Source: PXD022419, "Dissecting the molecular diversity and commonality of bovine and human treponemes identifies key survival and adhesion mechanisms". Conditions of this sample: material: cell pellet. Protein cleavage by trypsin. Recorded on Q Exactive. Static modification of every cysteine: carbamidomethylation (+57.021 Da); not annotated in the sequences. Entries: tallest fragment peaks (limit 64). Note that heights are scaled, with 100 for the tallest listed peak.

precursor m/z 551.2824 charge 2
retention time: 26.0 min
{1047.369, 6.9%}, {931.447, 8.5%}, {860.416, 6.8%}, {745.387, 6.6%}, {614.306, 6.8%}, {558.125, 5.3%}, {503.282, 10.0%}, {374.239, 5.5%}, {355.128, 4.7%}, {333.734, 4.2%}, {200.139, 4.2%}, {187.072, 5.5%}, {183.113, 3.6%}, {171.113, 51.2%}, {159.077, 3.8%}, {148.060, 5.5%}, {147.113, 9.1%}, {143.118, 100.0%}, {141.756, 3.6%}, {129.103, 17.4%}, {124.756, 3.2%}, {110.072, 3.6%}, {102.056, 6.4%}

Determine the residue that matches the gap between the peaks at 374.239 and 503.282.
That is a gap of 129.043, so it matches glutamate (E) (residue mass 129.043).

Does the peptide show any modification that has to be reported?
The answer is no.

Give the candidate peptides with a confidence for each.
GLADNQENIK, probability 99%

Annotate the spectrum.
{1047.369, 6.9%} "unassigned", {931.447, 8.5%} "y8", {860.416, 6.8%} "y7", {745.387, 6.6%} "y6", {614.306, 6.8%} "unassigned", {558.125, 5.3%} "unassigned", {503.282, 10.0%} "y4", {374.239, 5.5%} "y3", {355.128, 4.7%} "unassigned", {333.734, 4.2%} "unassigned", {200.139, 4.2%} "unassigned", {187.072, 5.5%} "int. AD", {183.113, 3.6%} "unassigned", {171.113, 51.2%} "b2", {159.077, 3.8%} "int. AD-CO", {148.060, 5.5%} "unassigned", {147.113, 9.1%} "y1", {143.118, 100.0%} "a2", {141.756, 3.6%} "unassigned", {129.103, 17.4%} "y1-H2O", {124.756, 3.2%} "unassigned", {110.072, 3.6%} "unassigned", {102.056, 6.4%} "Imm-E"

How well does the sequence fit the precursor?
The m/z calculates to 551.2804, so the error is +3.7 ppm.

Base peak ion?
m/z 143.118 is due to a2, that is, the first 2 residues (GL), charge 1+, minus CO.